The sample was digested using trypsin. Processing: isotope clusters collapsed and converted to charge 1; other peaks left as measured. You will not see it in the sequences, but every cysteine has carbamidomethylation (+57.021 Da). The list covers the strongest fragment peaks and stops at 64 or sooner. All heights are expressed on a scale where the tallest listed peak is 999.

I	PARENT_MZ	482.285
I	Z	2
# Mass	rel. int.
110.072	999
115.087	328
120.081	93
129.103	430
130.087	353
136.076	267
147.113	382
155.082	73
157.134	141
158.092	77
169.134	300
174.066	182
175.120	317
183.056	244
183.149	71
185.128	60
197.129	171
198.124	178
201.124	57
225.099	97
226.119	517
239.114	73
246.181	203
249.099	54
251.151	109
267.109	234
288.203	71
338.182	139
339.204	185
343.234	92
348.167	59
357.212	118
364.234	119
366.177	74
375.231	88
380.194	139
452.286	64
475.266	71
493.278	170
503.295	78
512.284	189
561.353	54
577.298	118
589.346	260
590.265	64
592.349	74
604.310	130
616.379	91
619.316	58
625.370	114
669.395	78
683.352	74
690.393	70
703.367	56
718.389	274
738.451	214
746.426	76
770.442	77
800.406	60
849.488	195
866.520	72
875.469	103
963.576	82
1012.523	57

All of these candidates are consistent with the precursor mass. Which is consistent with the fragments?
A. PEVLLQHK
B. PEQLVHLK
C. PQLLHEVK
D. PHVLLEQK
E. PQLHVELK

Answer: C
The b and y ions that match come to 2 for A, 2 for B, 10 for C, 2 for D and 6 for E.

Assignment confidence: 0.99
Interpreted peaks: 110.07 Imm-H, 129.10 y1-H2O, 130.09 y1-NH3, 147.11 y1, 198.12 a2, 226.12 b2, 239.11 internal HE-CO, 246.18 y2, 249.10 internal HE-H2O, 251.15 internal LH, 267.11 internal HE, 339.20 b3, 348.17 internal HEV-H2O, 357.21 y3-H2O, 364.23 internal LLH, 366.18 internal HEV, 380.19 internal LHE, 452.29 b4, 493.28 internal LLHE, 512.28 y4, 561.35 a5, 589.35 b5, 625.37 y5, 690.39 a6, 718.39 b6, 738.45 y6, 849.49 y7-NH3